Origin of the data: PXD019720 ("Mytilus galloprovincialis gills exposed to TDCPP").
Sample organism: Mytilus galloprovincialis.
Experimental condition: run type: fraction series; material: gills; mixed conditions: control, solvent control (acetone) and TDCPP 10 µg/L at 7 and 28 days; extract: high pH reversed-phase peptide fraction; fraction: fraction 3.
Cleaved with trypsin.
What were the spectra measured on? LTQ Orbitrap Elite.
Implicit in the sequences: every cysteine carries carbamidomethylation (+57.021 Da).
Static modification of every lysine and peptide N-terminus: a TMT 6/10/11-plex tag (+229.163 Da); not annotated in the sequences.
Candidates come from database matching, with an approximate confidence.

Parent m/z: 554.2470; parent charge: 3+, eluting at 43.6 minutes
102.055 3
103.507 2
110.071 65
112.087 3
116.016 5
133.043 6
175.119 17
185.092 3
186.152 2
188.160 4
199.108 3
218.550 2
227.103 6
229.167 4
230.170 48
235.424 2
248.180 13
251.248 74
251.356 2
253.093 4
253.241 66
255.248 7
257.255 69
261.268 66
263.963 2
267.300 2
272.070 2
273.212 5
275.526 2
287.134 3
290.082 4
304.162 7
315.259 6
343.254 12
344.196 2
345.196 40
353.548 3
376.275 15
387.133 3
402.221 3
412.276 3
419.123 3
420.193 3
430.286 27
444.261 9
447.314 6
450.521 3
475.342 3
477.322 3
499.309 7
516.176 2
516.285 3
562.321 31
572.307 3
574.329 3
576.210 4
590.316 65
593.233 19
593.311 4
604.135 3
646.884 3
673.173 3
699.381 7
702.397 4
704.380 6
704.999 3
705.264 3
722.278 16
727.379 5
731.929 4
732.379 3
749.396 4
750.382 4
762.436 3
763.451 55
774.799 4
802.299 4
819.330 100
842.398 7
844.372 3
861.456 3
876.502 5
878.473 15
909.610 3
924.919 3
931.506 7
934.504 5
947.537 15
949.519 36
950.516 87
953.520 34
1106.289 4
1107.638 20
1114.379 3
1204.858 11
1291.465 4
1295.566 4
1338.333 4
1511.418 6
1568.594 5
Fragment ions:
175.119 y1 +R
304.162 y2 +E
593.233 y4 +CE
722.278 y5 +E
819.330 y6 +P
343.254 b1 +L
430.286 b2 +S
590.316 b3 +C
727.379 b4 +H
842.398 b5 +D
287.134 y2-NH3
576.210 y4-NH3
802.299 y6-NH3
412.276 b2-H2O
572.307 b3-H2O
315.259 a1
562.321 a3
699.381 a4
387.133 int. PEC
419.123 int. ECE
516.176 int. PECE
102.055 imm. E
110.071 imm. H
112.087 imm. R-NH3
133.043 imm. C(cam)
230.170 cleaved tag
Candidates: {"LSCHDPECEER": "confident"}
Modified residues: only the fixed ones
Calculated mass: 1659.7184 Da
Mass error: +0.5 ppm
Share of listed intensity explained: 36%
Bonds covered: 9 of 10
From protein: Hypoxia-inducible factor 1-alpha inhibitor (HIF hydroxylase) (MGAL_10B038107, A0A8B6HCC6)
Position in protein: 29-39
Neutral mass: 1659.719 Da
Order not fixed by the main ion series: C8-E9